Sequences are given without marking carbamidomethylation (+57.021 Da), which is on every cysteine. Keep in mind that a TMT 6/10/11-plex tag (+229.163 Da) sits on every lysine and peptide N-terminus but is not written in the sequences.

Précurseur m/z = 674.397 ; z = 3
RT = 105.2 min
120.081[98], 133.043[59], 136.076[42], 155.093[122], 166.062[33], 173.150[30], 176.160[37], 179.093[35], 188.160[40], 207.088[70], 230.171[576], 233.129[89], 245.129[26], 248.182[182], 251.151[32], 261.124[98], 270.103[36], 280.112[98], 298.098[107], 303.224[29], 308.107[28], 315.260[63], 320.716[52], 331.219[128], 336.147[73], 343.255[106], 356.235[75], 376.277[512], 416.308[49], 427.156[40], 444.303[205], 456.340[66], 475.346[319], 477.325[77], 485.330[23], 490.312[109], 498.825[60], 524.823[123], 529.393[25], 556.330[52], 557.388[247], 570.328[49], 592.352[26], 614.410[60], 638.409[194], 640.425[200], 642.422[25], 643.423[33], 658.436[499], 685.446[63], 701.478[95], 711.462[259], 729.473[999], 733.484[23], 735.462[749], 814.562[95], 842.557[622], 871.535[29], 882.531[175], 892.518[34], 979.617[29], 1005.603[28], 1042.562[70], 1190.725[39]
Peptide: TILTAIHCFPYVK [99%]
PTMs: only the fixed ones; Chemical formula: C90[13C]8H155N19[15N]2O22S; Share of listed intensity explained: 80%; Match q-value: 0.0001; Organism: Mus musculus; Observed mass: 2020.169 Da
Fragment matches:
b5	729.473
y4	735.462
b6	842.557
tag ion	230.171
y1	376.277
b4	658.436
y2	475.346
b5-H2O	711.462
b3	557.388
b2	444.303
b4-H2O	640.425
y3	638.409
y5	882.531
b1	331.219
b7^2	490.312
internal HC	298.098
Imm-F	120.081
internal CF-CO	280.112
internal PY	261.124
a6	814.562
a5	701.478
internal PY-CO	233.129
y6	1042.562
Imm-C(cam)	133.043
a2	416.308
b8^2	570.328
Imm-Y	136.076
internal HC-CO	270.103
internal IH	251.151
a1	303.224
b7	979.617
internal CF	308.107
internal FP	245.129
a3	529.393

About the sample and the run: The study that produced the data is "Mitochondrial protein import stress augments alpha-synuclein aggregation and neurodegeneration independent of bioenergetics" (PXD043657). The material is from Mus musculus. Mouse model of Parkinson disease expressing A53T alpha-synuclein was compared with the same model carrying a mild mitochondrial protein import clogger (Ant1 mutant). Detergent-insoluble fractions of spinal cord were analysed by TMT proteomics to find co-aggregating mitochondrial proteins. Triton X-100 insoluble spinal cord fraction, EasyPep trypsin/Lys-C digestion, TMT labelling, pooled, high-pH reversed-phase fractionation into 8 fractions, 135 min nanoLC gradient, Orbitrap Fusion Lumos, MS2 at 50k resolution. Sample conditions: material: spinal cord, Triton X-100 insoluble fraction; extract: 0.5% Triton X-100 insoluble fraction. Proteolysis was carried out with trypsin. Acquisition was done on Orbitrap Fusion Lumos.